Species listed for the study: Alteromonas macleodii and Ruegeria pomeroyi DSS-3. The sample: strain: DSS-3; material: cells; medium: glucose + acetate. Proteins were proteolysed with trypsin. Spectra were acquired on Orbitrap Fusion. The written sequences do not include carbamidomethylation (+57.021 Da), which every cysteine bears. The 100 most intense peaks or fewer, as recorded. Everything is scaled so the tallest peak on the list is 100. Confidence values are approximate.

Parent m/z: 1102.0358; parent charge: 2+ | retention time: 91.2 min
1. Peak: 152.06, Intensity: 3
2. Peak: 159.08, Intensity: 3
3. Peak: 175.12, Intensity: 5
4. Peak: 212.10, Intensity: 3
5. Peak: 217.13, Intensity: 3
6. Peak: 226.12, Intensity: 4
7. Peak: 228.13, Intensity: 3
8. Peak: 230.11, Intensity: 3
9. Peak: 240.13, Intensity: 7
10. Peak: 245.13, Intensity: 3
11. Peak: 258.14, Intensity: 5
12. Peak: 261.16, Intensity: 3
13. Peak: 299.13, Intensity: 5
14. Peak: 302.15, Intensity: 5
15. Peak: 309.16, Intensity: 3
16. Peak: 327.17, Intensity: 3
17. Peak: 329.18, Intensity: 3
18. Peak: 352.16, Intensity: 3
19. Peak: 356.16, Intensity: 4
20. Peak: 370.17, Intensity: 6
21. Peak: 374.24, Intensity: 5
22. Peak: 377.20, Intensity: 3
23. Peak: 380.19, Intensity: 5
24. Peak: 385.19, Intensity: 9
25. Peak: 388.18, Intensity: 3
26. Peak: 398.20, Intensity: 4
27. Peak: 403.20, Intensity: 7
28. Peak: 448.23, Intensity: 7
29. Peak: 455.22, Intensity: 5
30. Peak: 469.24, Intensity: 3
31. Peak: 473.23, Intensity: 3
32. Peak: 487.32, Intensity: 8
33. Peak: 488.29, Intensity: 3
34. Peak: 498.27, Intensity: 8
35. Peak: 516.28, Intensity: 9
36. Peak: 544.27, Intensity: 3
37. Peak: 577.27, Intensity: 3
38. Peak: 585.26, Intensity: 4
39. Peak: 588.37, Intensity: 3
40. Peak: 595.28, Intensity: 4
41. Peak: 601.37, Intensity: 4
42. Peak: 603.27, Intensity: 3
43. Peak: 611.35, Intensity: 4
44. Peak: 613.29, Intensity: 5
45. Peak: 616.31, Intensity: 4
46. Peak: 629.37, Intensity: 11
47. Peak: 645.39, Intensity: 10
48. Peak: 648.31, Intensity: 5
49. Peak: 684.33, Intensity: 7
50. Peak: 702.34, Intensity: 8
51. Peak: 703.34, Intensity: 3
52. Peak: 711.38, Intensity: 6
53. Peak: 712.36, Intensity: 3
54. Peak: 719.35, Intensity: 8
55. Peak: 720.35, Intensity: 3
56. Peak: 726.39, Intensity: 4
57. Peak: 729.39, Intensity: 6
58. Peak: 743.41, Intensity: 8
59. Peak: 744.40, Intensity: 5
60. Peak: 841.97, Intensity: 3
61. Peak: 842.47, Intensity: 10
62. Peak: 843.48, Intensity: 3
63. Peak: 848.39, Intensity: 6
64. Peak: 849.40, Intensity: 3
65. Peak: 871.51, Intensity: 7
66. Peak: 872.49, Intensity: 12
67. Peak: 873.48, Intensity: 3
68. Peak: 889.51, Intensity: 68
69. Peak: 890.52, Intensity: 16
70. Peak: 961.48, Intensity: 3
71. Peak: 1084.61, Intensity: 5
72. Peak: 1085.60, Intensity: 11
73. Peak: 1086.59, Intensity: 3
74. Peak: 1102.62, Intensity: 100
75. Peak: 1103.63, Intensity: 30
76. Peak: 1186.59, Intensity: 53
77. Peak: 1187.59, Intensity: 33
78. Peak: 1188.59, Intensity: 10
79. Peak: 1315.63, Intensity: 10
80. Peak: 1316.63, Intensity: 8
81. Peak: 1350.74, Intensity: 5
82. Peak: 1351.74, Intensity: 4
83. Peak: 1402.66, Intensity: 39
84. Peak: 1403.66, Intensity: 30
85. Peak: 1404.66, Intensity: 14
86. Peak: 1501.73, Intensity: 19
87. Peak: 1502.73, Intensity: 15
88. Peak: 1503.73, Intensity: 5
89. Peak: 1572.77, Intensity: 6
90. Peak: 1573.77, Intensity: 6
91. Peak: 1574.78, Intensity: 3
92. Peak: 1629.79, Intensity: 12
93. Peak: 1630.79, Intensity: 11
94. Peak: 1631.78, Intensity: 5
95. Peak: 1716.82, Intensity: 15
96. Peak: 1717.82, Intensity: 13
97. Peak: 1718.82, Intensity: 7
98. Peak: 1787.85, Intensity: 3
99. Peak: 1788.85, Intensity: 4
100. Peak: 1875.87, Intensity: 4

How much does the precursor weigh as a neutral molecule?
It comes to 2202.057 Da, via (m/z − 1.00728) × 2.

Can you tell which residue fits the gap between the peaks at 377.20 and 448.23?
Difference 71.03, in line with alanine (A) (residue mass 71.04).

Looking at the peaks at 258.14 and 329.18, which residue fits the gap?
Subtraction gives 71.04, which matches the residue mass of alanine (A) (71.04).

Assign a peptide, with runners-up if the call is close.
VSAASASGAVSEPQIEAAEAAMR 0.99

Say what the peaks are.
175.12 [y1]; 377.20 [y3]; 448.23 [y4]; 577.27 [y5]; 648.31 [y6]; 719.35 [y7]; 848.39 [y8]; 961.48 [y9]; 1186.59 [y11]; 1315.63 [y12]; 1402.66 [y13]; 1501.73 [y14]; 1572.77 [y15]; 1629.79 [y16]; 1716.82 [y17]; 1787.85 [y18]; 258.14 [b3]; 329.18 [b4]; 702.34 [b9]; 240.13 [b3-H2O]; 398.20 [b5-H2O]; 469.24 [b6-H2O]; 613.29 [b8-H2O]; 684.33 [b9-H2O]; 159.08 [internal SA]; 212.10 [internal SAA-H2O]; 226.12 [internal PQ]; 228.13 [internal GAV]; 230.11 [internal SAA]; 703.34 [b9 13C]; 720.35 [y7 13C]; 849.40 [y8 13C]; 1187.59 [y11 13C]; 1188.59 [y11 13C2]; 1316.63 [y12 13C]; 1403.66 [y13 13C]; 1404.66 [y13 13C2]; 1502.73 [y14 13C]; 1503.73 [y14 13C2]; 1573.77 [y15 13C]; 1574.78 [y15 13C2]; 1630.79 [y16 13C]; 1717.82 [y17 13C]; 1718.82 [y17 13C2]; 1788.85 [y18 13C]